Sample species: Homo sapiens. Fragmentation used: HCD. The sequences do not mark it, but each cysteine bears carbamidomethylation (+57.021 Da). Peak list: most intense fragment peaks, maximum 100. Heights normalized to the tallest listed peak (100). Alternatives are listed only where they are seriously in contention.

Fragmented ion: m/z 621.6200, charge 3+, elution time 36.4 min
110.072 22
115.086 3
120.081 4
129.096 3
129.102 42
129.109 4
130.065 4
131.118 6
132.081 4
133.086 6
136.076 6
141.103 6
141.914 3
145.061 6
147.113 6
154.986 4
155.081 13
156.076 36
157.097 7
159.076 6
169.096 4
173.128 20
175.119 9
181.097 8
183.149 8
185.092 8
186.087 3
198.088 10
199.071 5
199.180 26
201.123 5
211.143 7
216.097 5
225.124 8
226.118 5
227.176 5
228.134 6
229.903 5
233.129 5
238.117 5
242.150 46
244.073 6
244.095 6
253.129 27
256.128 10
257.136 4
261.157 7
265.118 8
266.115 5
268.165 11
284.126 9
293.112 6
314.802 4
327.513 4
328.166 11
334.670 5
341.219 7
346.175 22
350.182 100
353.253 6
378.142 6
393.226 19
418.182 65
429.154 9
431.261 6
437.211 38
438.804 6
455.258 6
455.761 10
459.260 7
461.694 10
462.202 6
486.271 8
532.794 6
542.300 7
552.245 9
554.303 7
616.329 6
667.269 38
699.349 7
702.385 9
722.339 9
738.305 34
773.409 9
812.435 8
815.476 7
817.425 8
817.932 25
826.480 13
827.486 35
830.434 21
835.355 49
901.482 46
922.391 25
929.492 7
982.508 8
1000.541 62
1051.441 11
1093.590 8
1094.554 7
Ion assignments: [(156.076, "y1"), (253.129, "y2"), (350.182, "y3"), (437.211, "y4"), (552.245, "y5"), (667.269, "y6"), (738.305, "y7"), (835.355, "y8"), (418.182, "y8(2+)"), (922.391, "y9"), (461.694, "y9(2+)"), (1051.441, "y10"), (145.061, "b2"), (216.097, "b3"), (198.088, "b3-H2O"), (238.117, "SPA-H2O internal"), (256.128, "SPA internal"), (268.165, "GPL internal"), (284.126, "Q(+0.98)GP internal"), (110.072, "immonium H")]
Sequence: GSASQ(+0.98)GPLIESPADDSPPH
ID confidence: more likely than not
Close rivals: GSASQGPLIESPADDSPPH with an M+1 precursor [less likely]
Source protein: Sialic acid-binding Ig-like lectin 12 (SIGLEC12, Q96PQ1) | Protein's organism: Homo sapiens | Observed mass: 1861.838 Da